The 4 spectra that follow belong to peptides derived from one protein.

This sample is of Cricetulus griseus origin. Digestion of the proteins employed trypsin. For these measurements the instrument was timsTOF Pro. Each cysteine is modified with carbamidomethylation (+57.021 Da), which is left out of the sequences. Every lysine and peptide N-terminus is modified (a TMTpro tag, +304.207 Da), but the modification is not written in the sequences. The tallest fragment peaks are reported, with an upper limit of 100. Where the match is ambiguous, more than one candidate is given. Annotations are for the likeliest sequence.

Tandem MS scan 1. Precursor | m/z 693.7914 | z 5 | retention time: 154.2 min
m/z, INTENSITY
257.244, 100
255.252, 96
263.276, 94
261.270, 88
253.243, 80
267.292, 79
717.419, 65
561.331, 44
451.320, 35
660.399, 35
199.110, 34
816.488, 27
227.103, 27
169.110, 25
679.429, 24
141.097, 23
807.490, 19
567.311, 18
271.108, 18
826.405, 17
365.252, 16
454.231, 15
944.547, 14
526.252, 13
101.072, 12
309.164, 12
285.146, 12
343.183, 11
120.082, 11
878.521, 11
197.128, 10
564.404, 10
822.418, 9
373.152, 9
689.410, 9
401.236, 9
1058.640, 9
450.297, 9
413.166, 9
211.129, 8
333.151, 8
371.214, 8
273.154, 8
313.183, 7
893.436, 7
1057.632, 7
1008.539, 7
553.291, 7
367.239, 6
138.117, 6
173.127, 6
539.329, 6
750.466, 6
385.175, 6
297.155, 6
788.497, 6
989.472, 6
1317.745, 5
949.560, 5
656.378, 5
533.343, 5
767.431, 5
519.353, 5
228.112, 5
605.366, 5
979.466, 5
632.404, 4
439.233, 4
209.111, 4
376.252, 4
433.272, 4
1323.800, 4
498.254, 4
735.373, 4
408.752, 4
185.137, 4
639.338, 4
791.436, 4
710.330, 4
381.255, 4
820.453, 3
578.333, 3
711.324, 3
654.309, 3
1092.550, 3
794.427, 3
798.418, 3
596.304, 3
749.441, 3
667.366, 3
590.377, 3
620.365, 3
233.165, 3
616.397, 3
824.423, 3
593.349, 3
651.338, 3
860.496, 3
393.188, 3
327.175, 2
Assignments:
451.32 y1 +K
564.40 y2 +L
679.43 y3 +D
750.47 y4 +A
807.49 y5 +G
878.52 y6 +A
949.56 y7 +A
376.25 b1 +A
433.27 b2 +G
561.33 b3 +Q
660.40 b4 +V
717.42 b5 +G
816.49 b6 +V
944.55 b7 +Q
1057.63 b8 +L
632.40 a4
788.50 a6
297.16 int(PAQ)
413.17 int(PEGE)
454.23 int(PEVQ)
526.25 int(PEGEL)
567.31 int(PEVQL)
101.07 Q immonium
1058.64 b8 isotope
Peptide matches:
1) AGQVGVQLPEVQLPEGELPAQAAAGADLK | 99%

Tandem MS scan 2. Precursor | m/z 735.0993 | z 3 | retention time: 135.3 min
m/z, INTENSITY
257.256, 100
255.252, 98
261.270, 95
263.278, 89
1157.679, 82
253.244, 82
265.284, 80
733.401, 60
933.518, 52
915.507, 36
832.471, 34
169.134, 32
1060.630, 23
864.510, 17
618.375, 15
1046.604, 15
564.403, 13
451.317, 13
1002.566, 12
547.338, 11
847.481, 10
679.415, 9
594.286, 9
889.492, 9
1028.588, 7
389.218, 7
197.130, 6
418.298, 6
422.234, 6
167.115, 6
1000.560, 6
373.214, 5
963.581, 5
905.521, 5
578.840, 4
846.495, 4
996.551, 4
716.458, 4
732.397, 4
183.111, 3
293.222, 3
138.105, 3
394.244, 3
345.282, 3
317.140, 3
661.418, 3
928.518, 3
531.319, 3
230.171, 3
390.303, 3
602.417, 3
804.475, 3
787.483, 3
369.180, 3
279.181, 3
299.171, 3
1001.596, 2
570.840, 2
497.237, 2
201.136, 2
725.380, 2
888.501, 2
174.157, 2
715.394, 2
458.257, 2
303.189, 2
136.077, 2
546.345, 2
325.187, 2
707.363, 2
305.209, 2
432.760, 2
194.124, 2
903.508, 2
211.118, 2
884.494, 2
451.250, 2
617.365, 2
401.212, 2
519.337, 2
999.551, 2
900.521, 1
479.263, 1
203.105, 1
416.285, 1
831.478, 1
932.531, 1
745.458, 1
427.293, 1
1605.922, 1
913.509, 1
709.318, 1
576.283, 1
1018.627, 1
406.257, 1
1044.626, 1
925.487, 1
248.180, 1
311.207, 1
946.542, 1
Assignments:
451.32 y1 +K
564.40 y2 +L
864.51 y5 +QGD
432.76 y5^2
963.58 y6 +V
1060.63 y7 +P
1157.68 y8 +P
418.30 b1 +L
547.34 b2 +E
618.38 b3 +A
733.40 b4 +D
832.47 b5 +V
933.52 b6 +T
1046.60 b7 +L
661.42 y3-18
846.50 y5-18
847.48 y5-17
946.54 y6-17
884.49 y14-18^2
715.39 b4-18
915.51 b6-18
1028.59 b7-18
390.30 a1
804.48 a5
905.52 a6
325.19 int(PVQ)
479.26 int(PPVQG)
497.24 int(PVQGD)
594.29 int(PPVQGD)
Peptide matches:
1) LEADVTLPPVQGDLK | 99%

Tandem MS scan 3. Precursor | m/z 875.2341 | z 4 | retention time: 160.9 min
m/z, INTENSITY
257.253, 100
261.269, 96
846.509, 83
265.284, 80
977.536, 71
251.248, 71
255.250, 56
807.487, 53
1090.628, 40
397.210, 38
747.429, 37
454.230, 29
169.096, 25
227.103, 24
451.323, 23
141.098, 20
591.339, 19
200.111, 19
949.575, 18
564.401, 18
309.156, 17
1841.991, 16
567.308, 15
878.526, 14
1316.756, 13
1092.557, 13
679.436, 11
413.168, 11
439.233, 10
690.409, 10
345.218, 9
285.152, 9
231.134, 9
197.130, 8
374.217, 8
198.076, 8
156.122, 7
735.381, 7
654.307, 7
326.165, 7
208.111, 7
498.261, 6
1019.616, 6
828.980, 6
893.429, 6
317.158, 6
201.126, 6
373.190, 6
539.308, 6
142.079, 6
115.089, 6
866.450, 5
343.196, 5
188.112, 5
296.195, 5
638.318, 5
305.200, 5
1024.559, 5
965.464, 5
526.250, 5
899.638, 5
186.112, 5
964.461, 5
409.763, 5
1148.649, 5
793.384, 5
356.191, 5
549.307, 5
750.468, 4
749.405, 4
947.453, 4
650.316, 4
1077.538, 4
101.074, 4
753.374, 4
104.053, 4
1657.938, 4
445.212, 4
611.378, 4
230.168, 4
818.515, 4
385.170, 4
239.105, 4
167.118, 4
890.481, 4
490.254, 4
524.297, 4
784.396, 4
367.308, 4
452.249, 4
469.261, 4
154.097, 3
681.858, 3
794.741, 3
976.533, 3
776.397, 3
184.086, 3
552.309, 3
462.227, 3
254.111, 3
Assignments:
451.32 y1 +K
564.40 y2 +L
679.44 y3 +D
750.47 y4 +A
807.49 y5 +G
878.53 y6 +A
949.58 y7 +A
1148.65 y9 +QA
1316.76 y11 +PA
1841.99 y16
591.34 b3 +TGQ
690.41 b4 +V
747.43 b5 +G
846.51 b6 +V
977.54 b7 +M
1090.63 b8 +L
397.21 int(LPEG)
413.17 int(PEGE)
439.23 int(PAQAA)
454.23 int(PEVQ)
526.25 int(PEGEL)
104.05 M immonium
Peptide matches:
1) TGQVGVMLPEVQLPEGELPAQAAAGADLK | 99%

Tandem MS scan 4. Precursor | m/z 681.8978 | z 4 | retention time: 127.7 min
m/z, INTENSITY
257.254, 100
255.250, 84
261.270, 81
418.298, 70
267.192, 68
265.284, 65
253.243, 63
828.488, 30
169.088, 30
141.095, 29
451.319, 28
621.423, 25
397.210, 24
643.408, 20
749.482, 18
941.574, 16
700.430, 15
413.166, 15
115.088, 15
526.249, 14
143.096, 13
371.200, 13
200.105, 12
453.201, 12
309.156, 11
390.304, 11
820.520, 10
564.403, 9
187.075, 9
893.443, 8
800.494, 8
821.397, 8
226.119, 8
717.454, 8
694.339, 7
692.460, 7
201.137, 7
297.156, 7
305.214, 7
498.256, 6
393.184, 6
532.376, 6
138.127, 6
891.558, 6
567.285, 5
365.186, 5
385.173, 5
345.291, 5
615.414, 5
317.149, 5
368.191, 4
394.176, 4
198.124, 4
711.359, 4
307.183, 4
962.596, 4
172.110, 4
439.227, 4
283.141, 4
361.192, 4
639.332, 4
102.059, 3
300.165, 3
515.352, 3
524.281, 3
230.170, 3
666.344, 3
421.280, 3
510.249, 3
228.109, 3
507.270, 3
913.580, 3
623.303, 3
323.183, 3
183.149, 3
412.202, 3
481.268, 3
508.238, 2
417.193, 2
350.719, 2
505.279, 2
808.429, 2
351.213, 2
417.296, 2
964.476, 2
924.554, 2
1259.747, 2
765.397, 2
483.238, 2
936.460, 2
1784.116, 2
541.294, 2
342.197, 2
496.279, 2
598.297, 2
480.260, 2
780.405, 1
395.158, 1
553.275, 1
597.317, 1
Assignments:
451.32 y1 +K
564.40 y2 +I
621.42 y3 +G
692.46 y4 +A
749.48 y5 +G
820.52 y6 +A
891.56 y7 +A
962.60 y8 +A
418.30 b1 +L
515.35 b2 +P
643.41 b3 +Q
700.43 b4 +G
828.49 b5 +Q
941.57 b6 +L
924.55 b6-17
390.30 a1
615.41 a3
800.49 a5
913.58 a6
283.14 int(PQG)
297.16 int(PAQ)
368.19 int(PAQA)
397.21 int(LPEG)
413.17 int(PEGE)
439.23 int(PAQAA)
524.28 int(PQGQL)
526.25 int(PEGEL)
623.30 int(PEGELP)
305.21 tag ion
Peptide matches:
1) LPQGQLPEGELPAQAAAGAGIK | 99%

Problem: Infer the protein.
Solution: Protein AHNAK2 isoform X2 (Ahnak2, A0A9J7FZR3).